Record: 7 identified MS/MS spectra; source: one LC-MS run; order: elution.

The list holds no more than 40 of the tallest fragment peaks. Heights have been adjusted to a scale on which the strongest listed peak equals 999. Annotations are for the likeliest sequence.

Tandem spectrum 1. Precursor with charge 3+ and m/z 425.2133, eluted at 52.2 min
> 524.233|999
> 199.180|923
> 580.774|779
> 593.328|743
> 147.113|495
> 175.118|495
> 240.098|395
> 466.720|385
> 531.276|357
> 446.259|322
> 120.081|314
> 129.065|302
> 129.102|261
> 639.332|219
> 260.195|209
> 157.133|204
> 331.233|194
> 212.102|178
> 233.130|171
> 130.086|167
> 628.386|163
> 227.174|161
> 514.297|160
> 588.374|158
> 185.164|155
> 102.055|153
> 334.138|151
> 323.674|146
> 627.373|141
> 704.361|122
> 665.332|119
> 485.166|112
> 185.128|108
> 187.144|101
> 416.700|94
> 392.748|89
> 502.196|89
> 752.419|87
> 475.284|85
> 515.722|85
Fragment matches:
ion	m/z
y(1) +R	175.118
y(4)++ +RWE	323.674
y(7)++ +NGD	466.720
y(8)++ +D	524.233
y(9)++ +L	580.774
b(2) +LL	227.174
y(8)-NH3++	515.722
a(2)	199.180
immonium E	102.055
Peptide candidates:
- LLDNGDRWER | 0.99
Monoisotopic mass: 1272.6211 Da
Mass error: -2.4 ppm
Observed mass: 1272.618 Da
Residues whose order the peaks leave open: N4-D6, R7-E9

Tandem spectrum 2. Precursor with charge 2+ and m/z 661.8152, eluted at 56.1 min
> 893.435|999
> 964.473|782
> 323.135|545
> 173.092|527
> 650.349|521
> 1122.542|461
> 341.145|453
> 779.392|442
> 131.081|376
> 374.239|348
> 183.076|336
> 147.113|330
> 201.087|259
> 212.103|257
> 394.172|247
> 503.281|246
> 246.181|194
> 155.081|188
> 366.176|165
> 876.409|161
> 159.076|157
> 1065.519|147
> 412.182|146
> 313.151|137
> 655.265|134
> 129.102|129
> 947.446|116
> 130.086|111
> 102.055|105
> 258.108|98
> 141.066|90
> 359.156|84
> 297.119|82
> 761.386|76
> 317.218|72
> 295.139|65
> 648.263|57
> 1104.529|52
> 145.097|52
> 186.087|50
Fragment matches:
ion	m/z
y(1) +K	147.113
y(2) +V	246.181
y(3) +A	317.218
y(4) +G	374.239
y(5) +E	503.281
y(6) +F	650.349
y(7) +E	779.392
y(8) +N	893.435
y(9) +A	964.473
y(10) +T	1065.519
y(11) +G	1122.542
b(2) +EA	201.087
b(3) +G	258.108
b(4) +T	359.156
y(1)-H2O	129.102
y(1)-NH3	130.086
y(7)-H2O	761.386
y(8)-NH3	876.409
y(9)-NH3	947.446
y(11)-H2O	1104.529
b(2)-H2O	183.076
b(4)-H2O	341.145
b(5)-H2O	412.182
b(7)-H2O	655.265
a(1)	102.055
a(2)	173.092
internal GT-CO	131.081
internal GT-H2O	141.066
internal GT	159.076
internal AN	186.087
Peptide candidates:
- EAGTANEFEGAVK | 0.99
Monoisotopic mass: 1321.6150 Da
Mass error: +0.6 ppm
Observed mass: 1321.616 Da
Residues whose order the peaks leave open: E1-A2

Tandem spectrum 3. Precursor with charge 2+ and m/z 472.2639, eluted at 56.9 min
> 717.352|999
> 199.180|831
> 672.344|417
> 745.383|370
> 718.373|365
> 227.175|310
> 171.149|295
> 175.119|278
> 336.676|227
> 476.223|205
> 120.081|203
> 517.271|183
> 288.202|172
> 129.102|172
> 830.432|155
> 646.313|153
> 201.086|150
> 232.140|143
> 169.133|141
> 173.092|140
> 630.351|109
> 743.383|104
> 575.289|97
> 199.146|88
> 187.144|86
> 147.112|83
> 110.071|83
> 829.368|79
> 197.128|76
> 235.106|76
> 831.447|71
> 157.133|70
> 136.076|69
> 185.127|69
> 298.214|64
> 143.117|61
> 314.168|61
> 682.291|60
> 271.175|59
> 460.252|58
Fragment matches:
ion	m/z
y(1) +R	175.119
y(2) +I	288.202
y(4) +GD	460.252
y(6) +AV	630.351
y(7) +D	745.383
b(2) +VV	199.146
b(3) +D	314.168
y(2)-NH3	271.175
a(2)	171.149
Peptide candidates:
- VVDAVGDIR | 0.98
Monoisotopic mass: 942.5134 Da
Mass error: -0.2 ppm
Observed mass: 942.513 Da
Residues whose order the peaks leave open: A4-V5, G6-D7
Apparently also in the isolation window: EAAPVWDR/2 at m/z 472.24, with b(2) 201.086, y(3) 476.223, y(4) 575.289, y(5) 672.344, y(6) 743.383

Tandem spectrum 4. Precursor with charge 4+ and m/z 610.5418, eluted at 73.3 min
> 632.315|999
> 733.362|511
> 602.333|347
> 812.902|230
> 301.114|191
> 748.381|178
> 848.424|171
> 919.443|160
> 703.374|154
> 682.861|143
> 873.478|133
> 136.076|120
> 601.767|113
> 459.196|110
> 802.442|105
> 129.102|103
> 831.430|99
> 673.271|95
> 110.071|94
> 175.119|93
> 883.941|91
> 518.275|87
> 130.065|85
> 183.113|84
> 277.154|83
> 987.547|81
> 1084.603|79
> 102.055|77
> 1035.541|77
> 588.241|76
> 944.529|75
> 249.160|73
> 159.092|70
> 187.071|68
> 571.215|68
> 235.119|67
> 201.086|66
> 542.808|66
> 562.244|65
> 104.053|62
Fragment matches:
ion	m/z
y(11)++	682.861
y(12)++ +M	748.381
y(13)++ +E	812.902
y(14)++ +A	848.424
y(15)++ +A	883.941
y(16)+++ +Q	632.315
b(6)	673.271
y(1)-H2O	129.102
immonium E	102.055
immonium M	104.053
Peptide candidates:
- QVSDDQAAEMVFRQEDLDKSK | 0.90
Monoisotopic mass: 2438.1384 Da
Mass error: -0.1 ppm
Observed mass: 2438.138 Da
Residues whose order the peaks leave open: Q1-D5, V11-K21
Apparently also in the isolation window: ADNWTPSSWR/2 at m/z 610.28, with y(1) 175.119, b(2) 187.071, b(3) 301.114, b(5) 588.241, y(6) 733.362, y(7) 919.443

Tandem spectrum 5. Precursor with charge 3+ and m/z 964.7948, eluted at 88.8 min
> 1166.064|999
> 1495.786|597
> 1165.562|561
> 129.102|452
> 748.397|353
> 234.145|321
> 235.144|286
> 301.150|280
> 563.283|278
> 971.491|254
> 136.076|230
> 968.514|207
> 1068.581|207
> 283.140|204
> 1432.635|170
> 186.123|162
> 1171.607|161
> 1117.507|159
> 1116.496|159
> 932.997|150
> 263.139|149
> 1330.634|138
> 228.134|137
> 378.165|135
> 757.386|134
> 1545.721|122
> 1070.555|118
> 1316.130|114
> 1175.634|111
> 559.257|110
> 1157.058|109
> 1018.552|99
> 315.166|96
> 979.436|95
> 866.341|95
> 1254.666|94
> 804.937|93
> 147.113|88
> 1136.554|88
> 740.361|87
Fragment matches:
ion	m/z
y(1) +K	147.113
y(2) +S	234.145
y(8)	979.436
y(9) +H	1116.496
y(12) +STQ	1432.635
y(13) +L	1545.721
y(21)++	1165.562
b(2) +YV	263.139
b(3) +D	378.165
b(5) +GK	563.283
y(1)-H2O	129.102
b(11)-H2O	1117.507
b(11)-H2O++	559.257
a(2)	235.144
internal DGK	301.150
immonium Y	136.076
y(21)++ 13C	1166.064
Peptide candidates:
- YVDGKPSEATSIVLSTQHLDESWDSK | 0.90
Monoisotopic mass: 2891.3825 Da
Mass error: -6.9 ppm
Observed mass: 2891.363 Da
Residues whose order the peaks leave open: Y1-V2, G4-K5, P6-V13, S15-Q17, L19-D24
Apparently also in the isolation window: INSASANVTVAGAGALPNLTVGASHTVSGQK/3 at m/z 964.84, with b(2) 228.134, b(3) 315.166, b(8) 757.386, y(10) 971.491, y(11) 1070.555, y(12) 1171.607, y(15) 1495.786

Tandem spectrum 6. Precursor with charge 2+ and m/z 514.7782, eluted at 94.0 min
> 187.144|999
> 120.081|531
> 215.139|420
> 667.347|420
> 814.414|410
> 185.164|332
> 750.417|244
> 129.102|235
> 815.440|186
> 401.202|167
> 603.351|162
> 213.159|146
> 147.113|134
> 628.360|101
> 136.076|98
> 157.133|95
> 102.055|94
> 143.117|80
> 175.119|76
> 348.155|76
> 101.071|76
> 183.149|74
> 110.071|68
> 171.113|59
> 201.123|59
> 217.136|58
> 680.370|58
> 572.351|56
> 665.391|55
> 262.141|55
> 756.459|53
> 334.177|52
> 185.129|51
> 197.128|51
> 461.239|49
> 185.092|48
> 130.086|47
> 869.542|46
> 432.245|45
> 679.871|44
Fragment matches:
ion	m/z
y(1) +K	147.113
y(5)	667.347
y(5)++	334.177
y(6) +F	814.414
b(2) +TL	215.139
y(1)-H2O	129.102
y(1)-NH3	130.086
y(5)-CH4SO	603.351
y(6)-CH4SO	750.417
b(2)-H2O	197.128
a(2)	187.144
immonium F	120.081
immonium Y	136.076
Peptide candidates:
- TLFPM[Oxidation]LYK | 0.90
Monoisotopic mass: 1027.5412 Da
Mass error: +0.6 ppm
Observed mass: 1027.542 Da
Residues whose order the peaks leave open: T1-L2, P4-Y7

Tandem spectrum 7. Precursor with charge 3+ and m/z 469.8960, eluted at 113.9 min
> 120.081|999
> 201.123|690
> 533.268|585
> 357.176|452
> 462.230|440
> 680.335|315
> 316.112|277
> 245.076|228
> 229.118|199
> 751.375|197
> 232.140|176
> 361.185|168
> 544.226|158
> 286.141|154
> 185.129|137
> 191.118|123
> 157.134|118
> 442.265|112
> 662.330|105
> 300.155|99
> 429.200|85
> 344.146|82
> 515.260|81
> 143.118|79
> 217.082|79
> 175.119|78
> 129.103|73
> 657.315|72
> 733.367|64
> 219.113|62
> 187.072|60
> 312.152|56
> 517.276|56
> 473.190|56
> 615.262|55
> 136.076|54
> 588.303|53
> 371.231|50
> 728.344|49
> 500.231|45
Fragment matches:
ion	m/z
y(1) +R	175.119
y(2) +G	232.140
y(3) +E	361.185
y(4) +T	462.230
y(5) +A	533.268
y(6) +F	680.335
y(7) +A	751.375
b(2) +DL	229.118
b(3) +D	344.146
b(4) +E	473.190
b(5) +A	544.226
b(6) +L	657.315
b(7) +A	728.344
y(5)-H2O	515.260
y(6)-H2O	662.330
y(7)-H2O	733.367
a(2)	201.123
internal AL-CO	157.134
internal AL	185.129
internal EG	187.072
internal AF-CO	191.118
internal DE-CO	217.082
internal AF	219.113
internal DE	245.076
internal DEA	316.112
internal LDEA	429.200
immonium F	120.081
Peptide candidates:
- DLDEALAFATEGR | 0.99
Monoisotopic mass: 1406.6678 Da
Mass error: -1.1 ppm
Observed mass: 1406.666 Da
Residues whose order the peaks leave open: D1-L2

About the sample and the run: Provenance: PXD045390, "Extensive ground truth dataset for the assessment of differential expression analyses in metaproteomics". Enzyme used for proteolysis: trypsin. Fragmentation: HCD; instrument: Orbitrap Exploris 480.